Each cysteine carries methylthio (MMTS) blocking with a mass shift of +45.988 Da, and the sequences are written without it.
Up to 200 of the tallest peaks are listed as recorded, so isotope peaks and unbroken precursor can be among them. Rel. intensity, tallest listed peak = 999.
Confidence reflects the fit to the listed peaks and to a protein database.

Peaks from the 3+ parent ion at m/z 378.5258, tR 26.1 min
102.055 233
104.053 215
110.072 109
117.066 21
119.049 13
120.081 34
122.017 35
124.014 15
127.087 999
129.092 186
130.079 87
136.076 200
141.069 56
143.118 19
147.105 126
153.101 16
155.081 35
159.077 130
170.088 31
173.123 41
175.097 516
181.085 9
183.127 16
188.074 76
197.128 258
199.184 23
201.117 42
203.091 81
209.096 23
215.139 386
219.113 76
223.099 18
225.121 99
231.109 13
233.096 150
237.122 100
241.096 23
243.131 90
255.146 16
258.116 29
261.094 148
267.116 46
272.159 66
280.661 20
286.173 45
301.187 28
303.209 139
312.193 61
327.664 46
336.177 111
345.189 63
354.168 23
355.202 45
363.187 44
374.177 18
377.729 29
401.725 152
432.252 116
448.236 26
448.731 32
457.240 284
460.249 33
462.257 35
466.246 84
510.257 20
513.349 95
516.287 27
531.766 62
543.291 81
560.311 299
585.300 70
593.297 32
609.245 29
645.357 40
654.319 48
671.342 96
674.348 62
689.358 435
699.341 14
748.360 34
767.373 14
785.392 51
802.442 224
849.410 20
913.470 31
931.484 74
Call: AMELEQERK
Match probability: 99%
Could also be: none
Modified residues: none; Elemental formula: C46H80N14O17S; Explained intensity: 31%; Source protein: Moesin (MSN, A0A1D5NYK7); Position in protein: 372-380; Organism: Gallus gallus; Observed mass: 1132.556 Da
Peak assignments: 102.055 -> E immonium, 104.053 -> M immonium, 280.661 -> y4²⁺, 336.177 -> y5-H2O²⁺, 374.177 -> int MEL, 401.725 -> y6²⁺, 432.252 -> y3, 457.240 -> y7-H2O²⁺, 466.246 -> y7²⁺, 531.766 -> y8²⁺, 543.291 -> y4-NH3, 560.311 -> y4, 671.342 -> y5-H2O, 689.358 -> y5, 802.442 -> y6, 913.470 -> y7-H2O, 931.484 -> y7

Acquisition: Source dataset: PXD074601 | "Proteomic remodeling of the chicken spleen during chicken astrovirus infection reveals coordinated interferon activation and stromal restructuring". Biological source: Gallus gallus. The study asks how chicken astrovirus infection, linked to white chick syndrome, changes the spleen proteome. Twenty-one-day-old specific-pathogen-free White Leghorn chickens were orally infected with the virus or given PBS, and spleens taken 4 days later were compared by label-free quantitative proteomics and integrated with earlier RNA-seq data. Protease for the digest: trypsin. Data acquired on Q Exactive.